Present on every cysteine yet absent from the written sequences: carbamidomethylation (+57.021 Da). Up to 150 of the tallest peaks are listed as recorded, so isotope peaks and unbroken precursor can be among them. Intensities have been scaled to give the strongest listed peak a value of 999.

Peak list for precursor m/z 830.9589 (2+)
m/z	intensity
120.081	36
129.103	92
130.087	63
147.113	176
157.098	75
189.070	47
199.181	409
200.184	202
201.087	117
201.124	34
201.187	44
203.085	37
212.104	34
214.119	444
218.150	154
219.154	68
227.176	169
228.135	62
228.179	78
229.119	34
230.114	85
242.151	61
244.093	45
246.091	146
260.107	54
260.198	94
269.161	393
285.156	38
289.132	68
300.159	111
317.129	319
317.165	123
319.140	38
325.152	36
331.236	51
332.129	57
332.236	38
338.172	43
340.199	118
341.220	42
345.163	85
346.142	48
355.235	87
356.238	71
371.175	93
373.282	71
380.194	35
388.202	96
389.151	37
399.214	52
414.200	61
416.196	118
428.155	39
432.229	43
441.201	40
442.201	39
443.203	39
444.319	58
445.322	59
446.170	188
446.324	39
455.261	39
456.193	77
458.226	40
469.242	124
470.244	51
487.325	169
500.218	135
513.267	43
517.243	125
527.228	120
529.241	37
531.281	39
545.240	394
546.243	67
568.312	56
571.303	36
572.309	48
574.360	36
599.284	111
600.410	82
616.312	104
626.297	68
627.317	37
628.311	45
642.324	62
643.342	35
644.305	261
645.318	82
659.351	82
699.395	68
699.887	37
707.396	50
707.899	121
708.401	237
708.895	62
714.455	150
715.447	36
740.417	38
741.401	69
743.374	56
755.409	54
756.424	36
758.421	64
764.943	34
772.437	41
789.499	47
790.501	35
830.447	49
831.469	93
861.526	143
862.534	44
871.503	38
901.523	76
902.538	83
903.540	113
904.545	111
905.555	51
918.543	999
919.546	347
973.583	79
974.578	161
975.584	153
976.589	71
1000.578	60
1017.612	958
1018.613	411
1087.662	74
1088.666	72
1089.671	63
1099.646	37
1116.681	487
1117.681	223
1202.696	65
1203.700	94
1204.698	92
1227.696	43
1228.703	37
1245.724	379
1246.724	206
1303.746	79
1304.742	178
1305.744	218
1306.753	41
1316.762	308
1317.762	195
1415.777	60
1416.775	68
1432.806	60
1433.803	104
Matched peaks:
147.113,y(1)
260.198,y(2)
373.282,y(3)
487.325,y(4)
600.410,y(5)
714.455,y(6)
861.526,y(7)
918.543,y(8)
1017.612,y(9)
1116.681,y(10)
1245.724,y(11)
1316.762,y(12)
157.098,b(2)
214.119,b(3)
345.163,b(4)
416.196,b(5)
545.240,b(6)
644.305,b(7)
743.374,b(8)
130.087,y(1)-NH3
901.523,y(8)-NH3
1000.578,y(9)-NH3
1099.646,y(10)-NH3
527.228,b(6)-H2O
626.297,b(7)-H2O
129.103,a(2)
317.165,a(4)
388.202,a(5)
517.243,a(6)
616.312,a(7)
189.070,int GM
199.181,int LL-CO
201.087,int AE
201.124,int EV-CO
203.085,int MA
227.176,int LL
228.135,int NL
229.119,int EV
246.091,int GGM
260.107,int GMA
300.159,int AEV
317.129,int GGMA
319.140,int GFN
332.129,int MAE
341.220,int LNL
389.151,int GMAE
432.229,int GFNL
455.261,int NLNL
120.081,imm F
546.243,b(6) iso1
645.318,b(7) iso1
715.447,y(6) iso1
862.534,y(7) iso1
902.538,y(8)-NH3 iso1
919.546,y(8) iso1
1018.613,y(9) iso1
1117.681,y(10) iso1
1246.724,y(11) iso1
1317.762,y(12) iso1
Peptide: VGGMAEVVGFNLNLLK - 0.99
Monoisotopic mass: 1659.9018 Da; Error: +0.9 ppm; Protein match: D-amino acid dehydrogenase (dadA, Q7N3Z6); Protein positions: 310-325; Taxon: Photorhabdus laumondii; Order not fixed by the main ion series: V1-G2

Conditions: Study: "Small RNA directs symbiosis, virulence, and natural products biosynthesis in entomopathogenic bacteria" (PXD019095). This one is from Photorhabdus laumondii. Cleaved with trypsin. The peptides were measured on Q Exactive.